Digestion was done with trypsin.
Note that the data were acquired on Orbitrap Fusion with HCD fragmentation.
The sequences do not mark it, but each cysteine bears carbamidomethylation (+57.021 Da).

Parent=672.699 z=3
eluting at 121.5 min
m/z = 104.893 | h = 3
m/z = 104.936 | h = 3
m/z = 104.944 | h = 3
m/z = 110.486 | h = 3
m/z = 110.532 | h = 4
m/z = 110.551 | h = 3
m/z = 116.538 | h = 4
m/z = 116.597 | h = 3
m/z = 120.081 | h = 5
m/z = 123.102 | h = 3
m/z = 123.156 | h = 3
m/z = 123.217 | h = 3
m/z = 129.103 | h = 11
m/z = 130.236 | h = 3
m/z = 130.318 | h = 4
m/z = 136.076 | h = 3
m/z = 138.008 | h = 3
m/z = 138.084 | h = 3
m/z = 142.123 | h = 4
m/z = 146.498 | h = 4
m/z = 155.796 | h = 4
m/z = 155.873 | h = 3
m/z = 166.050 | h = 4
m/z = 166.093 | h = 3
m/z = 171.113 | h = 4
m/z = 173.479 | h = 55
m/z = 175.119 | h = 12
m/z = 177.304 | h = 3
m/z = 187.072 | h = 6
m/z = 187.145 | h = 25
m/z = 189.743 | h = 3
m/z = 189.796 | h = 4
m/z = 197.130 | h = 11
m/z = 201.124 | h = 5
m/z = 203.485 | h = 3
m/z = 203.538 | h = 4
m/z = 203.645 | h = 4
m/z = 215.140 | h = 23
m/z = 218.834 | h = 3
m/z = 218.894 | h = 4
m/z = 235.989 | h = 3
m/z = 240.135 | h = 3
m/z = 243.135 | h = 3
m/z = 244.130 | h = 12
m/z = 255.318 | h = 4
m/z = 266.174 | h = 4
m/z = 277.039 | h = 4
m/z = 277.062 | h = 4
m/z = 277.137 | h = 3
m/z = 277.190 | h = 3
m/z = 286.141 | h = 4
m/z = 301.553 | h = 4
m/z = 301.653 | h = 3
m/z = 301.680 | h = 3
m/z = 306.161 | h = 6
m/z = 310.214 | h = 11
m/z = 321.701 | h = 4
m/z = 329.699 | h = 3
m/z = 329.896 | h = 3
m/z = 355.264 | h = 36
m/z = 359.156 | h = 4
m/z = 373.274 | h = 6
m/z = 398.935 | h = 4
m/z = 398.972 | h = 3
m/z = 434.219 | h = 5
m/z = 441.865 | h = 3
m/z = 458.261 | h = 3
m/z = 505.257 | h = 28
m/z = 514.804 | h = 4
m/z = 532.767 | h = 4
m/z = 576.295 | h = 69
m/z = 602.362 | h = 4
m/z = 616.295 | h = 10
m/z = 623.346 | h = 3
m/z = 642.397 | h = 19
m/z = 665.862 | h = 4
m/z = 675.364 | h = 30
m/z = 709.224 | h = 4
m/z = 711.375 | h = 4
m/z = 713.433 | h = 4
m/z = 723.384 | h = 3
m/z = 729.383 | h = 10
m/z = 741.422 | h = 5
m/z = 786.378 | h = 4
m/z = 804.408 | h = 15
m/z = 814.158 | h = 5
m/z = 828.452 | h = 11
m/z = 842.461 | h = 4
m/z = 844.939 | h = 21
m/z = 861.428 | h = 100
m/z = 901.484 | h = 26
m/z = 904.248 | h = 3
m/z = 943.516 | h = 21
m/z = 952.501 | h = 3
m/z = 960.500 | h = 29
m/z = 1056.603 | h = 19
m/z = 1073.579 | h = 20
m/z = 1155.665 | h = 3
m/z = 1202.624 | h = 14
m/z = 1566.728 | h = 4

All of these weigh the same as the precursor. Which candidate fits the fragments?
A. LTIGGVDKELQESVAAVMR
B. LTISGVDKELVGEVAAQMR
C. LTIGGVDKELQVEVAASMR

Choice B, LTISGVDKELVGEVAAQMR. Matched b and y ions per candidate: 5 for A, 19 for B and 6 for C.

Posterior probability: 99%
Peak labels: 171.113 -> internal-VA | 175.119 -> y1 | 187.072 -> internal-GE | 187.145 -> a2 | 197.130 -> b2-H2O | 201.124 -> internal-IS | 215.140 -> b2 | 243.135 -> internal-EL | 244.130 -> internal-DK | 286.141 -> internal-VGE | 306.161 -> y2 | 310.214 -> b3-H2O | 359.156 -> internal-SGVD | 434.219 -> y3 | 505.257 -> y4 | 576.295 -> y5 | 665.862 -> y12++ | 675.364 -> y6 | 723.384 -> y13++ | 804.408 -> y7 | 844.939 -> y16++ | 861.428 -> y8 | 901.484 -> y17++ | 943.516 -> b9 | 960.500 -> y9 | 1056.603 -> b10 | 1073.579 -> y10 | 1155.665 -> b11 | 1202.624 -> y11